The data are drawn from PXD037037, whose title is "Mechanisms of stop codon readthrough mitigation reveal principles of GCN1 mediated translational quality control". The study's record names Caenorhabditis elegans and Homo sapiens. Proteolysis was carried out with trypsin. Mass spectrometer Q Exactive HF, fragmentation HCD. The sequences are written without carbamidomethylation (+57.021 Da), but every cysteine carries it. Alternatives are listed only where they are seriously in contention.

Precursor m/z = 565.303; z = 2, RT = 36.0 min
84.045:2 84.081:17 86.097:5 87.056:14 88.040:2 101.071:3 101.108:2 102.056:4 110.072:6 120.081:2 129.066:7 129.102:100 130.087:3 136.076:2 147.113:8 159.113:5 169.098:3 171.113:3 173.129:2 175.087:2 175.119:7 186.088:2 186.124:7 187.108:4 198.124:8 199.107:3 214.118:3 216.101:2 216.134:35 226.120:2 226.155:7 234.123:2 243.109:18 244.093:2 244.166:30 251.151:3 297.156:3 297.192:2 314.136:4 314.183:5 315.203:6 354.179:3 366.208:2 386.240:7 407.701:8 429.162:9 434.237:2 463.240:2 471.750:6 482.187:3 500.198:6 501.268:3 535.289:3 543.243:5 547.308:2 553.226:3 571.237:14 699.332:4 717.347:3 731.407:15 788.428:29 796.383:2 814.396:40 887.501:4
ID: GANVGPVTGTTR, probability 99%
Formula: C46H80N16O17 | Calculated monoisotopic mass: 1128.5887 Da | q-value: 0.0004 | From protein: LEM protein 2 (lem-2, Q9XTB5) | Location: 20-31 | Species: Caenorhabditis elegans | Order not fixed by the main ion series: G1-A2, P6-V7, G9-T11
Ions assigned:
175.119: y1+ +R
434.237: y4+ +GTT
535.289: y5+ +T
731.407: y7+ +PV
366.208: y7++
788.428: y8+ +G
887.501: y9+ +V
129.066: b2+ +GA
243.109: b3+ +N
101.071: a2+
87.056: imm(N)